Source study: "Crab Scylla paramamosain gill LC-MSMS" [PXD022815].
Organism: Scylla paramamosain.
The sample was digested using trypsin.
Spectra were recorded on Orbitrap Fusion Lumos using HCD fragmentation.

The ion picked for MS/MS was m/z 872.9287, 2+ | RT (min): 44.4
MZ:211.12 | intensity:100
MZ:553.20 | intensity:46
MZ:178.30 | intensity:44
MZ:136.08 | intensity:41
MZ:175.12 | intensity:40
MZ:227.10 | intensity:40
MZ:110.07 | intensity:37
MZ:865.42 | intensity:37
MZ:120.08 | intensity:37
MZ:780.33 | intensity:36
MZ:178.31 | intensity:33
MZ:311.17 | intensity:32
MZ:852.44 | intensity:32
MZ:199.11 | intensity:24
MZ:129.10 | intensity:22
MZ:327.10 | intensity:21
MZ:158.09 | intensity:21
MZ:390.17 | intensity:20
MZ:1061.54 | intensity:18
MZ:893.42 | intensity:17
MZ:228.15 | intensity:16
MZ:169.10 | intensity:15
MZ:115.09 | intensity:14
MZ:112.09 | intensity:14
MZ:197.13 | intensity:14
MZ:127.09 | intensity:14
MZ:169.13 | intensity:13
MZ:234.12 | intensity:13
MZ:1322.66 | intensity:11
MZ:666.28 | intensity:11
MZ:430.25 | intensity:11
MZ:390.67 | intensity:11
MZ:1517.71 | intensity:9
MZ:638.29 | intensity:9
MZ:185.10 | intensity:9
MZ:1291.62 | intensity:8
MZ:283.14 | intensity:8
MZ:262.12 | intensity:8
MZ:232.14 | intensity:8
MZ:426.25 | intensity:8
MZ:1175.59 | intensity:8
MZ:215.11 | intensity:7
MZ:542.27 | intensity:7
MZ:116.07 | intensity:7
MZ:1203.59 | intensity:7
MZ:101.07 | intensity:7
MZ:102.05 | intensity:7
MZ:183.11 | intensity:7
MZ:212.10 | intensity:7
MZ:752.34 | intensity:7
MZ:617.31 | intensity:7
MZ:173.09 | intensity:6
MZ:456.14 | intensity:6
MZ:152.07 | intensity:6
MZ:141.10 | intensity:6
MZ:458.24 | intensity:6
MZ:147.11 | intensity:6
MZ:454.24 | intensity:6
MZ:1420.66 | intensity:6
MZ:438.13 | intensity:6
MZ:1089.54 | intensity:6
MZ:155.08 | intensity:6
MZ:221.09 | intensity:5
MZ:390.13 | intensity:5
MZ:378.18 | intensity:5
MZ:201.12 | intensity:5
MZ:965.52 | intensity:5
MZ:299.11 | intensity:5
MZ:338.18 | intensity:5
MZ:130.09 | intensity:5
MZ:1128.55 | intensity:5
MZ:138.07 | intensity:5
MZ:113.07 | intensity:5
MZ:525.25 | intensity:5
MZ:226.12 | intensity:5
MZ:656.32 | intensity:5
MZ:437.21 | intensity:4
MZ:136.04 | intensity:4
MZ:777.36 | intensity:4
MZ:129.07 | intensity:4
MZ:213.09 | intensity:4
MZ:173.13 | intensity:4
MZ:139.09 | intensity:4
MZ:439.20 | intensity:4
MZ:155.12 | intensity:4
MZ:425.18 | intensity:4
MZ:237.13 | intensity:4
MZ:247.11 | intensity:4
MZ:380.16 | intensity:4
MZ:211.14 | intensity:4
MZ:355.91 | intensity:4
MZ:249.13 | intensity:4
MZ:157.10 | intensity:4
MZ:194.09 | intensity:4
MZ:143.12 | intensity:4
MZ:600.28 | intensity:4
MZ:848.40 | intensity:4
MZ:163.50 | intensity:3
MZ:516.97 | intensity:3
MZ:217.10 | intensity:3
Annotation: 211.12: b2-17; 553.20: internal-PEYM(+31.99); 136.08: imm. Y; 175.12: y1; 865.42: a7; 120.08: imm. F; 780.33: b6; 311.17: internal-PVN; 852.44: y7; 158.09: y1-17; 390.17: internal-PEY; 1061.54: a9; 893.42: b7; 228.15: b2; 112.09: imm. R-17; 666.28: internal-PEYM(+31.99)I; 1517.71: y12; 1291.62: y10; 232.14: y2; 426.25: a4; 1175.59: a10; 215.11: y2-17; 542.27: y4; 1203.59: b10; 102.05: imm. E; 752.34: a6; 617.31: b5; 456.14: internal-EYM(+31.99); 458.24: internal-PVNF; 454.24: b4; 1420.66: y11; 438.13: internal-EYM(+31.99)-18; 1089.54: b9; 378.18: y3-17; 965.52: y8; 1128.55: y9; 525.25: y4-17; 656.32: y5; 437.21: b4-17; 777.36: b13-17^2+; 425.18: internal-NFY; 600.28: b5-17
Best hit: ARPEYM(+31.99)IPVNFYGR
P(correct): 0.90
PTMs: dioxidation on M6
Formula: C79H117N21O22S
Calculated monoisotopic mass: 1743.8403 Da
Explained intensity: 55%
Bond coverage: 10 of 13
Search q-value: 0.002
Organism: Scylla paramamosain
Measured neutral mass: 1743.843 Da
Order not fixed by the main ion series: A1-R2, P8-V9, F11-Y12